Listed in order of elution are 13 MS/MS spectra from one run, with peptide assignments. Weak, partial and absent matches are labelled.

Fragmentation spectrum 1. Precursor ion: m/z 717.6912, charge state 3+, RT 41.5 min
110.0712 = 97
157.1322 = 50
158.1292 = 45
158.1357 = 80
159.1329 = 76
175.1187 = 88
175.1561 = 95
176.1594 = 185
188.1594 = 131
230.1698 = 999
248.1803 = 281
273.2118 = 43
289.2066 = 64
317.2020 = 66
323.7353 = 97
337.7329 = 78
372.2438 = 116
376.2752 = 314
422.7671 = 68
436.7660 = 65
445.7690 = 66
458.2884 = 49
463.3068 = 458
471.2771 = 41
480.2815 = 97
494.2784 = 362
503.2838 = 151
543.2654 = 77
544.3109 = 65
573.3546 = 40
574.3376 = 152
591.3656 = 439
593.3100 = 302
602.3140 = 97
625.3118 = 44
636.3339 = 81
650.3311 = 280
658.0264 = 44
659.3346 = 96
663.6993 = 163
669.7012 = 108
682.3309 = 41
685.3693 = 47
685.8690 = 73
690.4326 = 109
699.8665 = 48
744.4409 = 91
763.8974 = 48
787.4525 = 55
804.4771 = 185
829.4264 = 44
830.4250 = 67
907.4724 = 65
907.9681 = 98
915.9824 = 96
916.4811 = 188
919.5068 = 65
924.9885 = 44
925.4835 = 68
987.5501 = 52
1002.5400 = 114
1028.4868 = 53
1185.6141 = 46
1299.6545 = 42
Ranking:
1. [TMT6plex]-SK[TMT6plex]S[Phospho]EDM[Oxidation]DNVQSK[TMT6plex]: high
Molecular formula: C77[13C]12H151N19[15N]3O34PS | Cleavages seen: 9 of 11 | Protein match: Activating transcription factor 7-interacting protein 1 (ATF7IP, Q6VMQ6)
Peak annotations: 376.28 y1 | 463.31 y2 | 591.37 y3 | 690.43 y4 | 804.48 y5 | 919.51 y6 | 317.20 b1 | 337.73 b2^2 | 543.27 b5^2 | 573.35 y3-18 | 574.34 y3-17 | 787.45 y5-17 | 1002.54 y7-64 | 372.24 b3-98^2 | 436.77 b4-98^2 | 987.55 b5-98 | 494.28 b5-98^2 | 625.31 b7-98^2 | 682.33 b8-98^2 | 289.21 a1 | 230.17 intact tag

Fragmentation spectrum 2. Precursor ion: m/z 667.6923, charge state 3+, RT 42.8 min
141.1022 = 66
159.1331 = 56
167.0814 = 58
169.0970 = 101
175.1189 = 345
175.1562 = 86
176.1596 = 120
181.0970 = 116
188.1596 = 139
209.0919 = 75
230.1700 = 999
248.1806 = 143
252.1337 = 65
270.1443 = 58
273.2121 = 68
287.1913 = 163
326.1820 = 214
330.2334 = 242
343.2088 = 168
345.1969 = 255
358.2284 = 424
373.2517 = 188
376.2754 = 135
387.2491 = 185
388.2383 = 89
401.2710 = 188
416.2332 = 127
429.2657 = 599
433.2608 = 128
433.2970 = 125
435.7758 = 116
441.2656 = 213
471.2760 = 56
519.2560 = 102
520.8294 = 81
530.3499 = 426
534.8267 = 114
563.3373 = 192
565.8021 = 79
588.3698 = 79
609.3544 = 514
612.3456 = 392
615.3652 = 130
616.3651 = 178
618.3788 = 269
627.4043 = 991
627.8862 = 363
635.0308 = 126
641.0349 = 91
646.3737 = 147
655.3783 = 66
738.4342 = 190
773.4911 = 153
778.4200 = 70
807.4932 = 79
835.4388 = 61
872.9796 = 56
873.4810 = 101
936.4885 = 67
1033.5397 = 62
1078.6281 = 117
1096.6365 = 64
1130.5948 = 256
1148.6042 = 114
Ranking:
1. [TMT6plex]-DAK[TMT6plex]PPTGPS[Phospho]PATPAR: high
Molecular formula: C79[13C]8H144N21[15N]2O28P | Cleavages seen: 9 of 14 | Protein match: P2Y purinoceptor 2 (P2RY2, P41231)
Peak annotations: 175.12 y1 | 343.21 y3 | 612.35 y6 | 345.20 b1 | 416.23 b2 | 773.49 b3 | 387.25 b3^2 | 435.78 b4^2 | 534.83 b6^2 | 563.34 b7^2 | 326.18 y3-17 | 778.42 y8-98 | 835.44 y9-98 | 936.49 y10-98 | 1033.54 y11-98 | 1130.59 y12-98 | 565.80 y12-98^2 | 646.37 b9-98^2 | 388.24 a2 | 635.03 precursor-98^3 | 252.13 int(PAT-18) | 270.14 int(PAT) | 230.17 intact tag

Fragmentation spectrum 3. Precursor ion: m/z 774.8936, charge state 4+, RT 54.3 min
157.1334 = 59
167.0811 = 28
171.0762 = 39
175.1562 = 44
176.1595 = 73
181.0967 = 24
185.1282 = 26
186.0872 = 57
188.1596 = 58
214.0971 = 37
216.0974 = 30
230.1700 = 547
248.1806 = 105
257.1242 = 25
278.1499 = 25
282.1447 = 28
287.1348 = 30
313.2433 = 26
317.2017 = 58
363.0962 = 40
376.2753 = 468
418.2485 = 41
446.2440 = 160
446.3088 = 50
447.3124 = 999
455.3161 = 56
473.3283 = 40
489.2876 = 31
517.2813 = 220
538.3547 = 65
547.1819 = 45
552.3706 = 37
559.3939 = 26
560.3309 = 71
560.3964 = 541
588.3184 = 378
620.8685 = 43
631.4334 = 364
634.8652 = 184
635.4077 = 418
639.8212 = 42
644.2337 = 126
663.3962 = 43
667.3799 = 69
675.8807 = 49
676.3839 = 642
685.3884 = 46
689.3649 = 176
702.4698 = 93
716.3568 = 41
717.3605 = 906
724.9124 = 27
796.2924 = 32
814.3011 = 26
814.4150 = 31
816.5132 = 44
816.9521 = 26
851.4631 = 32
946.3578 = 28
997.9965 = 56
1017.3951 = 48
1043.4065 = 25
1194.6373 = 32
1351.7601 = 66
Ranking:
1. [TMT6plex]-SEAAEPPK[TMT6plex]T[Phospho]PPSSC[Carbamidomethyl]DSTNAAIAK[TMT6plex]: fairly high
Molecular formula: C120[13C]12H218N30[15N]3O47PS | Cleavages seen: 13 of 22 | Protein match: N-lysine methyltransferase KMT5A (KMT5A, Q9NQR1)
Peak annotations: 376.28 y1 | 447.31 y2 | 560.40 y3 | 631.43 y4 | 702.47 y5 | 816.51 y6 | 317.20 b1 | 446.24 b2 | 517.28 b3 | 588.32 b4 | 717.36 b5 | 814.42 b6 | 634.87 b8^2 | 1351.76 b9-98 | 676.38 b9-98^2 | 724.91 b10-98^2 | 816.95 b12-98^2 | 998.00 b15-98^2 | 418.25 a2 | 489.29 a3 | 689.36 a5 | 157.13 int(AI-28) | 185.13 int(AI) | 186.09 int(NA) | 216.10 int(TN) | 257.12 int(NAA) | 282.14 int(PPS) | 287.13 int(TNA) | 363.10 int(SC[Carbamidomethyl]D) | 455.32 int(PK[TMT6plex]) | 547.18 int(PSSC[Carbamidomethyl]D) | 552.37 int(PPK[TMT6plex]) | 644.23 int(PPSSC[Carbamidomethyl]D) | 230.17 intact tag

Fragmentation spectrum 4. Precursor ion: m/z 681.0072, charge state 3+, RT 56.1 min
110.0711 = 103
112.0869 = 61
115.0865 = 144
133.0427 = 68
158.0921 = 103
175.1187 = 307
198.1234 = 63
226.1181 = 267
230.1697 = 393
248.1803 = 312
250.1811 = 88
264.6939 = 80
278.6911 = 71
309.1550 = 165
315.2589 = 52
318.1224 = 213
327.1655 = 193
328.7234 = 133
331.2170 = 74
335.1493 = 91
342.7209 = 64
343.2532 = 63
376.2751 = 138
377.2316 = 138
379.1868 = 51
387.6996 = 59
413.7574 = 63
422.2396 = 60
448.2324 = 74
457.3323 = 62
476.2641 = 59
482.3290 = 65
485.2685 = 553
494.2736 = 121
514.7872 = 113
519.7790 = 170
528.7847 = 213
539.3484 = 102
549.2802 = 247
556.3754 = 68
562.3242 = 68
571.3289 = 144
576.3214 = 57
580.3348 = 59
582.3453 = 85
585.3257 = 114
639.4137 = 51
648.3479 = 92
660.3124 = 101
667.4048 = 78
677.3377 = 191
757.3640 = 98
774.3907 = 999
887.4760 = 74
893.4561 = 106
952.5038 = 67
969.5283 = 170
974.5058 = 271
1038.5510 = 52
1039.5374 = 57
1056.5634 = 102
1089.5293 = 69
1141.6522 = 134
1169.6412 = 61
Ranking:
1. [TMT6plex]-LRGQS[Phospho]TDSLPQTIC[Carbamidomethyl]R: fairly high
Molecular formula: C78[13C]4H143N25[15N]O30PS | Cleavages seen: 13 of 14 | Protein match: FERM domain-containing protein 6 (FRMD6, Q96NE9)
Peak annotations: 175.12 y1 | 335.15 y2 | 448.23 y3 | 549.28 y4 | 677.34 y5 | 774.39 y6 | 387.70 y6^2 | 887.48 y7 | 974.51 y8 | 1089.53 y9 | 343.25 b1 | 250.18 b2^2 | 556.38 b3 | 278.69 b3^2 | 342.72 b4^2 | 158.09 y1-17 | 318.12 y2-17 | 660.31 y5-17 | 757.36 y6-17 | 379.19 y6-17^2 | 482.33 b2-17 | 539.35 b3-17 | 667.40 b4-17 | 377.23 b5-98^2 | 969.53 b7-98 | 485.27 b7-98^2 | 1056.56 b8-98 | 528.78 b8-98^2 | 1169.64 b9-98 | 585.33 b9-98^2 | 315.26 a1 | 648.35 precursor-98^3 | 198.12 int(PQ-28) | 226.12 int(PQ) | 309.16 int(PQT-18) | 327.17 int(PQT) | 112.09 R-17 immonium | 133.04 C(cam) immonium | 230.17 intact tag

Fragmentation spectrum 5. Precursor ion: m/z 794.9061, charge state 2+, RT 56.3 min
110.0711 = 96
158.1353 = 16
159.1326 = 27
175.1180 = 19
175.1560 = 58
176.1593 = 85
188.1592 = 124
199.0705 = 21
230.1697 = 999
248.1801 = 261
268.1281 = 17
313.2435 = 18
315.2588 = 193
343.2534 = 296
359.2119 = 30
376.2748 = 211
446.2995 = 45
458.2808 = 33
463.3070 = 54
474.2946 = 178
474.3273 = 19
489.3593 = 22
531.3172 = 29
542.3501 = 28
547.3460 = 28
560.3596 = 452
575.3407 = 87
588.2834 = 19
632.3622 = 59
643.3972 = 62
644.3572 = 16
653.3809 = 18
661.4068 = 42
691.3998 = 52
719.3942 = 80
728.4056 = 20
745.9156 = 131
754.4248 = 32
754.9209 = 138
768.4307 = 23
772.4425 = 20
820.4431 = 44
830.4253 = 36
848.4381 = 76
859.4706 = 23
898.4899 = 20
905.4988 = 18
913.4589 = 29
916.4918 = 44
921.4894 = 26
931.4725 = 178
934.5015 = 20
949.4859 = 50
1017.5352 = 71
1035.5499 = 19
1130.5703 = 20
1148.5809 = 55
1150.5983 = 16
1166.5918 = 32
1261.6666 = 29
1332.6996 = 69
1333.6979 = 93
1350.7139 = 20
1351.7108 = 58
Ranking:
1. [TMT6plex]-LMTGSET[Phospho]PSK[TMT6plex]: high
Molecular formula: C59[13C]8H116N13[15N]2O24PS | Cleavages seen: 9 of 9 | Protein match: Zinc finger protein 318 (ZNF318, Q5VUA4)
Peak annotations: 376.27 y1 | 463.31 y2 | 560.36 y3 | 343.25 b1 | 474.29 b2 | 575.34 b3 | 632.36 b4 | 719.39 b5 | 848.44 b6 | 542.35 y3-18 | 643.40 y4-98 | 772.44 y5-98 | 859.47 y6-98 | 916.49 y7-98 | 1017.54 y8-98 | 1148.58 y9-98 | 830.43 b6-18 | 931.47 b7-98 | 315.26 a1 | 446.30 a2 | 547.35 a3 | 691.40 a5 | 820.44 a6 | 745.92 precursor-98^2 | 230.17 intact tag

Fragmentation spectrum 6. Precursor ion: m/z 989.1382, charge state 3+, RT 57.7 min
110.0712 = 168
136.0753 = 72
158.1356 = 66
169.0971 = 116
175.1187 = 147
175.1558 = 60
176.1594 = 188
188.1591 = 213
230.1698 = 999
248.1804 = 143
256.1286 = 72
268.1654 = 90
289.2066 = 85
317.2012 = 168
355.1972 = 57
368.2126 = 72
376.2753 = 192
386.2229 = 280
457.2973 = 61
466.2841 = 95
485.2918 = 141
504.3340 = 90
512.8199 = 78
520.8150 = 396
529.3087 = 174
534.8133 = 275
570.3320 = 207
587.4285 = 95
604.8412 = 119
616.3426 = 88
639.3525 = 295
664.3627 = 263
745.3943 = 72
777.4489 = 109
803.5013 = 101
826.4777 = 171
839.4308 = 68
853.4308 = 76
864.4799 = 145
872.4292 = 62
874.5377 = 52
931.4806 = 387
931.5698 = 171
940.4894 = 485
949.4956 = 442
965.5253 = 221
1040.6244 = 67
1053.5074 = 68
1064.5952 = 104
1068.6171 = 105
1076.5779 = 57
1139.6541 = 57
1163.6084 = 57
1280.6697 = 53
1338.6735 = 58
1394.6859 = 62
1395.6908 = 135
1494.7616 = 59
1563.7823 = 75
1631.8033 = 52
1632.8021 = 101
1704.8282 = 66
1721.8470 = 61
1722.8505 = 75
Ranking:
1. [TMT6plex]-K[TMT6plex]SEAGHAS[Phospho]S[Phospho]PDSEVTSLC[Carbamidomethyl]QK[TMT6plex]: high
Molecular formula: C109[13C]12H202N29[15N]3O47P2S | Cleavages seen: 15 of 19 | Protein match: Zinc finger CCHC domain-containing protein 8 (ZCCHC8, Q6NZY4)
Peak annotations: 376.28 y1 | 504.33 y2 | 664.36 y3 | 777.45 y4 | 864.48 y5 | 965.53 y6 | 1064.60 y7 | 1280.67 y9 | 1395.69 y10 | 587.43 b1 | 803.50 b3 | 874.54 b4 | 466.28 b5^2 | 1068.62 b6 | 534.81 b6^2 | 1139.65 b7 | 570.33 b7^2 | 604.84 b8-98^2 | 1040.62 a6 | 110.07 H immonium | 230.17 intact tag

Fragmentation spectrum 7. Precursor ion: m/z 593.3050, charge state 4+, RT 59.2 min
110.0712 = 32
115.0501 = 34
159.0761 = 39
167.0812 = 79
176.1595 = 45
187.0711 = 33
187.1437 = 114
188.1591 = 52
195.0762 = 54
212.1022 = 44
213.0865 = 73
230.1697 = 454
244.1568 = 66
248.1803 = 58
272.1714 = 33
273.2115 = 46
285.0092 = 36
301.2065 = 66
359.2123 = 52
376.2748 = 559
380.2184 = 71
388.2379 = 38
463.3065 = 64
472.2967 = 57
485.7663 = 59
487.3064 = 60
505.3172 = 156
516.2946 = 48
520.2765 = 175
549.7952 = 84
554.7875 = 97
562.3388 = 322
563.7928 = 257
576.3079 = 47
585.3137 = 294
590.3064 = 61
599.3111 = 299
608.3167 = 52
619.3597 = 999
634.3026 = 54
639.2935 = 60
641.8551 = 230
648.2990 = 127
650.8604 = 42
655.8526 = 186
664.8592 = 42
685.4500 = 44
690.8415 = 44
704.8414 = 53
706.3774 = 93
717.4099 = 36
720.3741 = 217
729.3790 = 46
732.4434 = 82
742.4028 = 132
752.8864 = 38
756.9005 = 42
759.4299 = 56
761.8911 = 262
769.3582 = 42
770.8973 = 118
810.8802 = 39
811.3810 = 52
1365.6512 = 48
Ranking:
1. [TMT6plex]-ASQSRPNS[Phospho]SALETLGGEK[TMT6plex]: fairly high
2. [TMT6plex]-ASQSRPNSS[Phospho]ALETLGGEK[TMT6plex]: very low
Too few site-determining ions to place the modification firmly.
Molecular formula: C90[13C]8H167N26[15N]2O37P | Cleavages seen: 13 of 17 | Protein match: Serine/threonine-protein kinase 10 (STK10, O94804)
Peak annotations under the best match: 376.27 y1 | 505.32 y2 | 562.34 y3 | 619.36 y4 | 732.44 y5 | 301.21 b1 | 388.24 b2 | 516.29 b3 | 759.43 b5 | 380.22 b5^2 | 485.77 b7^2 | 648.30 b10^2 | 704.84 b11^2 | 769.36 b12^2 | 487.31 y2-18 | 244.16 y2-18^2 | 585.31 b4-18 | 742.40 b5-17 | 520.28 b8-98^2 | 563.79 b9-98^2 | 599.31 b10-98^2 | 639.29 b10-18^2 | 655.85 b11-98^2 | 720.37 b12-98^2 | 770.90 b13-98^2 | 810.88 b13-18^2 | 273.21 a1 | 115.05 int(GG) | 159.08 int(SA) | 187.07 int(GE) | 212.10 int(PN) | 230.17 intact tag | 811.38 b13-18^2 iso1

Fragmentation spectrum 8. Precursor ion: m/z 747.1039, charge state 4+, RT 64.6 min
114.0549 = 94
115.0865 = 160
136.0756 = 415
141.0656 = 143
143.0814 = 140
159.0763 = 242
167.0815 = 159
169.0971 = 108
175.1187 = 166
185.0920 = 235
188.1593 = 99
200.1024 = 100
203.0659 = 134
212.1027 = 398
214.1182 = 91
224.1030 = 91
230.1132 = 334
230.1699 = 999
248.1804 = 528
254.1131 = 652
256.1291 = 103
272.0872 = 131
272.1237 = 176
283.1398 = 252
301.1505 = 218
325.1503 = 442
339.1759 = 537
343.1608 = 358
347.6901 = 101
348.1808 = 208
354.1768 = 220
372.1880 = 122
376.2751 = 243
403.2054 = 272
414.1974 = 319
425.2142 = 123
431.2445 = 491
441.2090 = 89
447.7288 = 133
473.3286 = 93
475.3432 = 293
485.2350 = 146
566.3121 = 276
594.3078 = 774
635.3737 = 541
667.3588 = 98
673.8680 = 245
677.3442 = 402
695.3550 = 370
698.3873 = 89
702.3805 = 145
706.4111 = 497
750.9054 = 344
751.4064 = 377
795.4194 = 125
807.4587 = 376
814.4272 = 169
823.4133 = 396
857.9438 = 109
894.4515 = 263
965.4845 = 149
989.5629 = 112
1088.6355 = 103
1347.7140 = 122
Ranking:
1. [TMT6plex]-GGSYTQAASSDSAQGSDVS[Phospho]LTAC[Carbamidomethyl]K[TMT6plex]V: medium
2. [TMT6plex]-GGSYTQAASSDSAQGS[Phospho]DVSLTAC[Carbamidomethyl]K[TMT6plex]V: very low
3. [TMT6plex]-GGSYTQAAS[Phospho]SDSAQGSDVSLTAC[Carbamidomethyl]K[TMT6plex]V: very low
Too few site-determining ions to place the modification firmly.
Protein match: HLA class I histocompatibility antigen, A alpha chain (HLA-A, P04439)
Peak annotations under the best match: 475.34 y2 | 635.37 y3 | 706.41 y4 | 807.46 y5 | 431.24 b3 | 594.31 b4 | 695.36 b5 | 823.41 b6 | 894.45 b7 | 965.48 b8 | 989.56 y7-98 | 1088.64 y8-98 | 1347.71 y11-98 | 677.34 b5-18 | 566.31 a4 | 667.36 a5 | 795.42 a6 | 212.10 int(AAS-18) | 230.11 int(AAS) | 283.14 int(TQA-18) | 301.15 int(TQA) | 372.19 int(TQAA) | 136.08 Y immonium | 230.17 intact tag

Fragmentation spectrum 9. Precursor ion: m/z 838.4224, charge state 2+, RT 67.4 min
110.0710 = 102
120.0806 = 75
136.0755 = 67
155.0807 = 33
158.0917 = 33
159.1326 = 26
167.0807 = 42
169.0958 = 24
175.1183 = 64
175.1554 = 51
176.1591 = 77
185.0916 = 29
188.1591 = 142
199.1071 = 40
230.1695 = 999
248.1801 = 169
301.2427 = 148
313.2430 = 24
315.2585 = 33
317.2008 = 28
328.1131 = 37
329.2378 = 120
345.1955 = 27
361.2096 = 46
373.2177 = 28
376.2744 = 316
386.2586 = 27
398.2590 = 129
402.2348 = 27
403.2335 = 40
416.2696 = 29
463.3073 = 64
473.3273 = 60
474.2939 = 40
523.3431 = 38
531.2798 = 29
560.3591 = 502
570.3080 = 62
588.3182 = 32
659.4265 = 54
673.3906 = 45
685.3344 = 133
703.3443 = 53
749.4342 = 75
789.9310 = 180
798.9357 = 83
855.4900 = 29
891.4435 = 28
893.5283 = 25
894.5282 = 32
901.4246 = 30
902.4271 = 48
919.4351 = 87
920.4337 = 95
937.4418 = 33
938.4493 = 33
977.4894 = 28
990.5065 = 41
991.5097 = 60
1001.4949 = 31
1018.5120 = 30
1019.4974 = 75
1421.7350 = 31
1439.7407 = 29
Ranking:
1. [TMT6plex]-VSGDDFS[Phospho]VPSK[TMT6plex]: low
2. [TMT6plex]-VS[Phospho]GDDFSVPSK[TMT6plex]: low
Too few site-determining ions to place the modification firmly.
Protein match: Transcription termination factor 1 (TTF1, Q15361)
Peak annotations under the best match: 376.27 y1 | 463.31 y2 | 560.36 y3 | 659.43 y4 | 329.24 b1 | 416.27 b2 | 588.32 b4 | 703.34 b5 | 398.26 b2-18 | 570.31 b4-18 | 685.33 b5-18 | 919.44 b7-98 | 301.24 a1 | 120.08 F immonium | 230.17 intact tag | 920.43 b7-98 iso1

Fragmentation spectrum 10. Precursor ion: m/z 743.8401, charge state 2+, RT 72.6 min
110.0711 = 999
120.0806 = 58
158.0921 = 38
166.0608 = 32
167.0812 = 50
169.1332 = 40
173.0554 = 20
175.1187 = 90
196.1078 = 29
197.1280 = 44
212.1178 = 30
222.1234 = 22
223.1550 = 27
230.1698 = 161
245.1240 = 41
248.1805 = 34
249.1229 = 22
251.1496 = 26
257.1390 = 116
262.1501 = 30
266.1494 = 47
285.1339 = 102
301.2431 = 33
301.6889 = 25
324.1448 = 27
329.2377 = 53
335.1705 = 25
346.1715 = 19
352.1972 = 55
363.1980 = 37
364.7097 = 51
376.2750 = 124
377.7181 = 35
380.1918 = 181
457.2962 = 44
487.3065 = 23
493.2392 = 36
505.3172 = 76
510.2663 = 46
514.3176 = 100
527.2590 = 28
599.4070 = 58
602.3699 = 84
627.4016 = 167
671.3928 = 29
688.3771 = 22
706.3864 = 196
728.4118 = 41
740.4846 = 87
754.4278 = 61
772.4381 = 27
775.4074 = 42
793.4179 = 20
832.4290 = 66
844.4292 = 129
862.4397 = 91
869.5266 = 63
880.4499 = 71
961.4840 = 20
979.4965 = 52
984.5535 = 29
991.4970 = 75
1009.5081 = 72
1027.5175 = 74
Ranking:
1. [Acetyl]-SIHFSS[Phospho]PVFTSR: low
2. [Acetyl]-SIHFS[Phospho]SPVFTSR: low
Too few site-determining ions to place the modification firmly.
Protein match: Keratin, type II cytoskeletal 7 (KRT7, P08729)
Peak annotations under the best match: 175.12 y1 | 262.15 y2 | 363.20 y3 | 510.27 y4 | 706.39 y6 | 380.19 b3 | 527.26 b4 | 158.09 y1-17 | 245.12 y2-17 | 346.17 y3-17 | 493.24 y4-17 | 688.38 y6-18 | 775.41 y7-98 | 862.44 y8-98 | 1009.51 y9-98 | 352.20 a3 | 169.13 int(PV-28) | 197.13 int(PV) | 223.16 int(IH-28) | 249.12 int(FT) | 251.15 int(IH) | 257.14 int(HF-28) | 285.13 int(HF) | 110.07 H immonium | 120.08 F immonium

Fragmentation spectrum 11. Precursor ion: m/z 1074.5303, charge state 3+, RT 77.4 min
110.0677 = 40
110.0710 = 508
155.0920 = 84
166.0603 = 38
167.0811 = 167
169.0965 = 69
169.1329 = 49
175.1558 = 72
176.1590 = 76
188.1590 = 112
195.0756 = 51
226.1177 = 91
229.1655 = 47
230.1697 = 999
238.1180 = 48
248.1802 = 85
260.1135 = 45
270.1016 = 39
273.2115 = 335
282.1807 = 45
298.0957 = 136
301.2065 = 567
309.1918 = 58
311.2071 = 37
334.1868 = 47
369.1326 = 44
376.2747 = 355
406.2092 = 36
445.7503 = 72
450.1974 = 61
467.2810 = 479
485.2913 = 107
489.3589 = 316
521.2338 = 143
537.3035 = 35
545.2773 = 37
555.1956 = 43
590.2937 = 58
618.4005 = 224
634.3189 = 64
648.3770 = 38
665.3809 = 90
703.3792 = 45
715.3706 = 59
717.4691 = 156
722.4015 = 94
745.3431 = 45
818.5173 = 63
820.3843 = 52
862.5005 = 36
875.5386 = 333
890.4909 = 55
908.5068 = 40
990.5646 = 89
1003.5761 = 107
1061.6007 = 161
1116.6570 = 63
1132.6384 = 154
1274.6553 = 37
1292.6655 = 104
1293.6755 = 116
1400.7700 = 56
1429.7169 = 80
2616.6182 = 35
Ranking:
1. [TMT6plex]-APS[Phospho]PTGPALISGAS[Phospho]PVHC[Carbamidomethyl]AADGTVELK[TMT6plex]: low
2. [TMT6plex]-APSPT[Phospho]GPALISGAS[Phospho]PVHC[Carbamidomethyl]AADGTVELK[TMT6plex]: very low
3. [TMT6plex]-APS[Phospho]PTGPALIS[Phospho]GASPVHC[Carbamidomethyl]AADGTVELK[TMT6plex]: very low
4. [TMT6plex]-APSPT[Phospho]GPALIS[Phospho]GASPVHC[Carbamidomethyl]AADGTVELK[TMT6plex]: very low
Too few site-determining ions to place the modification firmly.
Protein match: Putative Polycomb group protein ASXL2 (ASXL2, Q76L83)
Peak annotations under the best match: 376.27 y1 | 489.36 y2 | 618.40 y3 | 717.47 y4 | 818.52 y5 | 875.54 y6 | 990.56 y7 | 1061.60 y8 | 1132.64 y9 | 1292.67 y10 | 715.37 y11^2 | 301.21 b1 | 820.38 b6 | 1429.72 b13 | 1274.66 y10-18 | 467.28 b3-98 | 665.38 b5-98 | 745.34 b5-18 | 722.40 b6-98 | 890.49 b8-98 | 1003.58 b9-98 | 1116.66 b10-98 | 273.21 a1 | 169.10 int(PA) | 226.12 int(GPA) | 270.10 int(HC[Carbamidomethyl]-28) | 282.18 int(PAL) | 298.10 int(HC[Carbamidomethyl]) | 334.19 int(PVH) | 369.13 int(HC[Carbamidomethyl]A) | 537.30 int(PTGPAL) | 110.07 H immonium | 230.17 intact tag | 1293.68 y10 iso1

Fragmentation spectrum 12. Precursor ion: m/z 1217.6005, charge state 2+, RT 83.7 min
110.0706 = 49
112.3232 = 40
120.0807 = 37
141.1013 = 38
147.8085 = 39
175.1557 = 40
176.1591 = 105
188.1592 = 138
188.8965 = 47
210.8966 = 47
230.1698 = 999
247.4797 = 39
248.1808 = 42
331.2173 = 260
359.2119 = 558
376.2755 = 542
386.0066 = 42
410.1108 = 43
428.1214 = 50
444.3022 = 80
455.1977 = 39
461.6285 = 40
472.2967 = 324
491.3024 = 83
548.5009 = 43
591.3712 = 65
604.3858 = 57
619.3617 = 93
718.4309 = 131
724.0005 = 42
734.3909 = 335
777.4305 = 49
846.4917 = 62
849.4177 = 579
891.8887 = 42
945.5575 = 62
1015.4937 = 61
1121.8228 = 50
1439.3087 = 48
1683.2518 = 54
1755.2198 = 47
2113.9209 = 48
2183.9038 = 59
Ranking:
1. [TMT6plex]-ELFDDPS[Phospho]YVNVQNLDK[TMT6plex]: low
2. [TMT6plex]-ELFDDPSY[Phospho]VNVQNLDK[TMT6plex]: very low
Too few site-determining ions to place the modification firmly.
Protein match: SHC-transforming protein 1 (SHC1, P29353)
Peak annotations under the best match: 376.28 y1 | 491.30 y2 | 604.39 y3 | 718.43 y4 | 846.49 y5 | 945.56 y6 | 359.21 b1 | 472.30 b2 | 619.36 b3 | 734.39 b4 | 849.42 b5 | 1015.49 b7-98 | 331.22 a1 | 444.30 a2 | 591.37 a3 | 410.11 int(PS[Phospho]Y-18) | 428.12 int(PS[Phospho]Y) | 120.08 F immonium | 230.17 intact tag

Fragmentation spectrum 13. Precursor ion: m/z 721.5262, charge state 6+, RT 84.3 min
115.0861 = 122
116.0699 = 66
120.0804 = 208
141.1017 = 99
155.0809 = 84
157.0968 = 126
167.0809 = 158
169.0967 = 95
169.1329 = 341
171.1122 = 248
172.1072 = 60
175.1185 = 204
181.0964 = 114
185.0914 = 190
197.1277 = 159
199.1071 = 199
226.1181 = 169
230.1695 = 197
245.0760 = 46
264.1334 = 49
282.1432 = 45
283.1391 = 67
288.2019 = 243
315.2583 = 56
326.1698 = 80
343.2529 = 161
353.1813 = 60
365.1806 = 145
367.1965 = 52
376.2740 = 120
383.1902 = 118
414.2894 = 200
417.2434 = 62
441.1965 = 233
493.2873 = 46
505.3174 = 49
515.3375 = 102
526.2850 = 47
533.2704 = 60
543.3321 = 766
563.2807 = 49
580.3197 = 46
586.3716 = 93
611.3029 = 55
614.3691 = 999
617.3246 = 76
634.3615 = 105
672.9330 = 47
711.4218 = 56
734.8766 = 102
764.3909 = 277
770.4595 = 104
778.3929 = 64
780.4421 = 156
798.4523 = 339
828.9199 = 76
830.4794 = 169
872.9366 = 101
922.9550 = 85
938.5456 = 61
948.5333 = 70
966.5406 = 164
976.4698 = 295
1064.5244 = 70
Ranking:
1. [TMT6plex]-LAEAPSPAPTPSPTPVEDLGPQTSTSPGRLS[Phospho]PDFAEELR: fairly high
Molecular formula: C183[13C]4H297N47[15N]O67P | Cleavages seen: 13 of 38
Peak annotations: 175.12 y1 | 288.20 y2 | 417.24 y3 | 617.32 y5 | 764.39 y6 | 976.47 y8 | 343.25 b1 | 414.29 b2 | 543.33 b3 | 614.37 b4 | 711.42 b5 | 798.45 b6 | 966.54 b8 | 734.88 y13-98^2 | 778.39 y14-98^2 | 828.92 y15-98^2 | 922.96 y17-98^2 | 780.44 b6-18 | 948.53 b8-18 | 315.26 a1 | 515.34 a3 | 586.37 a4 | 770.46 a6 | 938.55 a8 | 141.10 int(AP-28) | 155.08 int(GP) | 157.10 int(PS-28) | 167.08 int(PS-18) | 169.10 int(AP) | 169.13 int(PV-28) | 171.11 int(LG) | 181.10 int(PT-18) | 185.09 int(PS) | 197.13 int(PV) | 199.11 int(PT) | 226.12 int(PQ) | 245.08 int(ED) | 264.13 int(PSP-18) | 282.14 int(PSP) | 283.14 int(GPQ) | 326.17 int(PVE) | 353.18 int(APSP) | 367.20 int(PAPT) | 383.19 int(PTPS) | 441.20 int(PVED) | 611.30 int(PVEDLG) | 120.08 F immonium | 230.17 intact tag

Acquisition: The sample material stems from Homo sapiens. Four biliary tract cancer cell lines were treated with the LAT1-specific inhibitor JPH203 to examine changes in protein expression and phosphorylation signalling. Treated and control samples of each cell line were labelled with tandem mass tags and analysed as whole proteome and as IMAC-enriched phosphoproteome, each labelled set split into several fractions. Sample conditions: strain: KKU-213; material: biliary tract cancer cells; extract: IMAC phosphopeptide enrichment. Proteins were digested with trypsin. Which instrument? Q Exactive.